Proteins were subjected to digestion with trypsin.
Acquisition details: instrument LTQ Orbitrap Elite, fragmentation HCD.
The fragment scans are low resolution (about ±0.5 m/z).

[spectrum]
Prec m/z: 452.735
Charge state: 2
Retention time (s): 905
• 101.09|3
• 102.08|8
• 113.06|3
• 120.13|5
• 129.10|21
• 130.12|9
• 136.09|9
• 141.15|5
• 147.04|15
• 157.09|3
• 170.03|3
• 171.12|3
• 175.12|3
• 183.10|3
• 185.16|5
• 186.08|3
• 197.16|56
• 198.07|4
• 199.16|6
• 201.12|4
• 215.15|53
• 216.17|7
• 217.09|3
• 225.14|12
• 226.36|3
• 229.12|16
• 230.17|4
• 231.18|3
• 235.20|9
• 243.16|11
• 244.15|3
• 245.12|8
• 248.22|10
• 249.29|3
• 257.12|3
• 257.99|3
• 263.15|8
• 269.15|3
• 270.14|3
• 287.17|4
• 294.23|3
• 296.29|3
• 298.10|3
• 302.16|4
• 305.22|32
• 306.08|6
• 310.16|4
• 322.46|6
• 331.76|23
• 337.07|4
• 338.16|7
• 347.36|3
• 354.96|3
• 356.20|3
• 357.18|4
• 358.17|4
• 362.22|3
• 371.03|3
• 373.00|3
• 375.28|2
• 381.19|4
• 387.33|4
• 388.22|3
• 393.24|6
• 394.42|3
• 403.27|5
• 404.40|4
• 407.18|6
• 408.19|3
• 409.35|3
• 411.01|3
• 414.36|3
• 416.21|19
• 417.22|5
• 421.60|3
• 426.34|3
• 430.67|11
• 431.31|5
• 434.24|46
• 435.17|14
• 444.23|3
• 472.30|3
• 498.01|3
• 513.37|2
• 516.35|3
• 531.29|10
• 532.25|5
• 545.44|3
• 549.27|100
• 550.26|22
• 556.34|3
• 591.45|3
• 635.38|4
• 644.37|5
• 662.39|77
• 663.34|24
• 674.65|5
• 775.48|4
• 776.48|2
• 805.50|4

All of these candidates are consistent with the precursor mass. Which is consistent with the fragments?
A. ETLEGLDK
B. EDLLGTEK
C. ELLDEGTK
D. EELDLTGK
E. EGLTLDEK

Selected: C, ELLDEGTK. Per candidate, the matched b and y ions number 8 for A, 6 for B, 11 for C, 4 for D and 3 for E.

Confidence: 0.99
Labelled peaks: a1 (102.08), y1-H2O (129.10), y1 (147.04), a2 (215.15), b2-H2O (225.14), b2 (243.16), y2 (248.22), y3-H2O (287.17), y3 (305.22), y6^2+ (331.76), y4-H2O (416.21), y4 (434.24), y4 iso1 (435.17), y5-H2O (531.29), y5 (549.27), y5 iso1 (550.26), y6-H2O (644.37), y6 (662.39), y6 iso1 (663.34), y7 (775.48), y7 iso1 (776.48)